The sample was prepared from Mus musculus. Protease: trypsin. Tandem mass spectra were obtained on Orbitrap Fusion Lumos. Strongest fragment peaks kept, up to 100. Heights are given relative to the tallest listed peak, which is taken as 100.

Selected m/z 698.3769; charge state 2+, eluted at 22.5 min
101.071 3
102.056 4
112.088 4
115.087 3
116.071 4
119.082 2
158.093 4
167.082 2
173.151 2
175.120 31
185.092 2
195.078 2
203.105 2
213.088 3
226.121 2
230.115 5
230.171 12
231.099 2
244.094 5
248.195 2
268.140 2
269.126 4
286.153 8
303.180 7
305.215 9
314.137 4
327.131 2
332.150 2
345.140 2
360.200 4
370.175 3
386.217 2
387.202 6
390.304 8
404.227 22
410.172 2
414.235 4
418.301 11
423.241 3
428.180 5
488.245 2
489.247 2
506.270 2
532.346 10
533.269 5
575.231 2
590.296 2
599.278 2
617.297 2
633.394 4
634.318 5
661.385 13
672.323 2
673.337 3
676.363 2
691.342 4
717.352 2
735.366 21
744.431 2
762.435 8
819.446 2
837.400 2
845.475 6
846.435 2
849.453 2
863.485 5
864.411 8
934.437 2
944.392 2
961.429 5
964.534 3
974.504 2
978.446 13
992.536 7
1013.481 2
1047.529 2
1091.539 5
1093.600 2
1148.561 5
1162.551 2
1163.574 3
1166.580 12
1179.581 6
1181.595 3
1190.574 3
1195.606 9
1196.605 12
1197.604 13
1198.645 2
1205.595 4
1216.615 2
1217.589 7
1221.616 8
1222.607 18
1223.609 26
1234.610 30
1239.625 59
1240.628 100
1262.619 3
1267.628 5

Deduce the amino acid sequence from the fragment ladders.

In neutral form, the 2+ precursor at m/z 698.3769 has a mass of 1394.739 Da.

y ions, from the C-terminus, starting at water plus a proton (19.018):
y1 175.120: +156.102 = R
y2 303.180: +128.060 = Q
y3 404.227: +101.047 = T
y4 533.269: +129.042 = E
y5 634.318: +101.049 = T
y6 735.366: +101.048 = T
y7 864.411: +129.045 = E
y8 978.446: +114.035 = N
Subtracting the last y ion from MH+: 417.30 = L/I with the terminal +304.21

b series | from N-terminus | start H+ (1.007):
b1 418.301: +417.294 = L/I with the terminal +304.21
b2 532.346: +114.045 = N
b3 661.385: +129.039 = E
b4 762.435: +101.050 = T
b5 863.485: +101.050 = T
b6 992.536: +129.051 = E
From the last b ion up to MH+ less water: 385.20 = a gap, not read here

For the matched peptide, [TMTpro]-LNETTETQR, the calculated mass is 1394.733 Da. Caveat: nothing in these steps tells L from I.

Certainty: 99%
Ions assigned: 175.120 = y1 | 303.180 = y2 | 404.227 = y3 | 533.269 = y4 | 634.318 = y5 | 735.366 = y6 | 864.411 = y7 | 978.446 = y8 | 418.301 = b1 | 532.346 = b2 | 661.385 = b3 | 762.435 = b4 | 863.485 = b5 | 992.536 = b6 | 158.093 = y1-NH3 | 286.153 = y2-NH3 | 386.217 = y3-H2O | 387.202 = y3-NH3 | 617.297 = y5-NH3 | 717.352 = y6-H2O | 961.429 = y8-NH3 | 744.431 = b4-H2O | 845.475 = b5-H2O | 390.304 = a1 | 633.394 = a3 | 964.534 = a6 | 314.137 = internal-ETT-H2O | 327.131 = internal-NET-H2O | 332.150 = internal-ETT | 345.140 = internal-NET | 101.071 = imm(Q) | 102.056 = imm(E) | 112.088 = imm(R-NH3) | 305.215 = whole tag